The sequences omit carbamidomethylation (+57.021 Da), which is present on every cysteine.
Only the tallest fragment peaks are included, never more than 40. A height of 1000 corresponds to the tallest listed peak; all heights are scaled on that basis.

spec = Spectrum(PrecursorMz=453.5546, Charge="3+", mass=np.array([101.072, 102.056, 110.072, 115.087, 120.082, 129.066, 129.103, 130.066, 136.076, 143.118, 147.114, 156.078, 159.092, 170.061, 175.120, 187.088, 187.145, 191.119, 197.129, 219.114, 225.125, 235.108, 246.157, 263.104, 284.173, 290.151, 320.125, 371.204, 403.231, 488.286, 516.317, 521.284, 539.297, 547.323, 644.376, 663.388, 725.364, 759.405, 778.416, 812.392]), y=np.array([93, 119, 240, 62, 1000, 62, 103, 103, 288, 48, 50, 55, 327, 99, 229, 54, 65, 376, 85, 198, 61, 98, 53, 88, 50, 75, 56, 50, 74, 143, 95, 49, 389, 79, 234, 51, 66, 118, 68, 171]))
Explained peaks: 147.114 (y1), 284.173 (y2), 371.204 (y3), 539.297 (y5), 725.364 (y7), 812.392 (y8), 219.114 (b2), 290.151 (b3), 129.103 (y1-H2O), 521.284 (y5-H2O), 191.119 (a2), 110.072 (immonium H), 120.082 (immonium F), 159.092 (immonium W)
Leading candidate: AFAAWSADPASHK (0.99)
PTMs: none
Calculated mass: 1357.6415 Da
Mass error: +0.3 ppm
Intensity explained: 55%
Bond coverage: 8 of 12
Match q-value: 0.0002
Protein: DNA polymerase I (polA2, A0ABY3Z8J2)
Residues: 393-405
Protein's organism: Streptomyces rimosus
Order not fixed by the main ion series: A1-F2, A4-W5, A7-D8, P9-A10

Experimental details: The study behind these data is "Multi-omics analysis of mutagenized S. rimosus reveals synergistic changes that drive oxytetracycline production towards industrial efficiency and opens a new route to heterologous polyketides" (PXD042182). The sample comes from Streptomyces rimosus subsp. rimosus. Experimental condition: material: cells. Proteolysis was carried out with trypsin. Spectrometer: Q Exactive HF. Multiply charged fragments may be listed at their singly charged m/z, since the data were charge-deconvoluted.